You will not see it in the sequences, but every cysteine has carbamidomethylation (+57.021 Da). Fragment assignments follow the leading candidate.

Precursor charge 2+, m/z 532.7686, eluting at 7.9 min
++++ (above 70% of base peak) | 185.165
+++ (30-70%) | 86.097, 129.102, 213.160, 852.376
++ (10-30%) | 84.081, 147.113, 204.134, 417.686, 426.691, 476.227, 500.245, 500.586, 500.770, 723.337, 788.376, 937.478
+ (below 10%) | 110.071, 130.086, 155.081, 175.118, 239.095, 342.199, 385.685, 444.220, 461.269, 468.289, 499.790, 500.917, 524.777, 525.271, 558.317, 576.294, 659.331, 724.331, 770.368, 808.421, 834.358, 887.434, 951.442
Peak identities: 185.17 [a2]; 129.10 [y1-H2O]; 852.38 [y7]; 86.10 [Imm-L/I]; 213.16 [b2]; 84.08 [Imm-K-NH3]; 788.38 [y7-CH4SO]; 204.13 [y2]; 476.23 [y8^2+]; 426.69 [y7^2+]; 147.11 [y1]; 417.69 [y7-H2O^2+]; 500.77 [parent-CH4SO^2+]; 723.34 [y6]; 461.27 [y4]; 834.36 [y7-H2O]; 576.29 [y5]; 951.44 [y8]; 659.33 [y6-CH4SO]; 342.20 [b3]; 130.09 [y1-NH3]
Peptide: LVEM[Oxidation]DKEGK (0.99)
Modifications: oxidation on M4
Theoretical neutral mass: 1063.5220 Da
Cleavages seen: 7 of 8
Precursor neutral mass: 1063.523 Da

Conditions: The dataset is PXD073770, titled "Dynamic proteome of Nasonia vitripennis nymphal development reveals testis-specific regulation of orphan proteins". The biological source of the sample is Nasonia vitripennis. Digestion protease: trypsin. Analysis was carried out on Q Exactive HF.